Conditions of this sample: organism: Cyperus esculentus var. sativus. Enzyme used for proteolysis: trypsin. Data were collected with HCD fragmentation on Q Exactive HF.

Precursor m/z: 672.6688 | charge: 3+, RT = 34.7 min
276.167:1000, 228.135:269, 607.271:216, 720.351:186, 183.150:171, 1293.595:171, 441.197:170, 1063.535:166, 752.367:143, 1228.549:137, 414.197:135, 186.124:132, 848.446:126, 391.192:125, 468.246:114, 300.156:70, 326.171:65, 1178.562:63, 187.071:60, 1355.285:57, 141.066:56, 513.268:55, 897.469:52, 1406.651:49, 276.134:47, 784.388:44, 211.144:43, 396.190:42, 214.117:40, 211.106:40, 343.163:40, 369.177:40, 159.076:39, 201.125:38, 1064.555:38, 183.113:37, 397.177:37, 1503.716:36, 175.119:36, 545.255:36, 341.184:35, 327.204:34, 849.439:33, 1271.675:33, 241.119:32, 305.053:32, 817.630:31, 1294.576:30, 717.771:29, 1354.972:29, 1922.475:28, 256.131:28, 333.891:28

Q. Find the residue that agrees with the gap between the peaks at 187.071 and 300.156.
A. Difference 113.085, in line with leucine or isoleucine (L/I) (residue mass 113.084).

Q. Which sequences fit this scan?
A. ADLNVPLDDSQKITDDTR, probability 99%

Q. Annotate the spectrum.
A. {"159.076": "a_2", "175.119": "y_1", "183.150": "PL-CO internal", "186.124": "NV-CO internal", "187.071": "b_2", "211.144": "PL internal", "214.117": "NV internal", "228.135": "LN internal", "276.167": "y_2", "300.156": "b_3", "326.171": "PLD internal", "327.204": "LNV internal", "343.163": "DLN internal", "391.192": "y_3", "396.190": "b_4-H2O", "397.177": "b_4-NH3", "414.197": "b_4", "441.197": "PLDD internal", "513.268": "b_5", "607.271": "y_5", "720.351": "y_6", "752.367": "y_13²⁺", "848.446": "y_7", "1063.535": "y_9", "1178.562": "y_10", "1293.595": "y_11", "1503.716": "y_13"}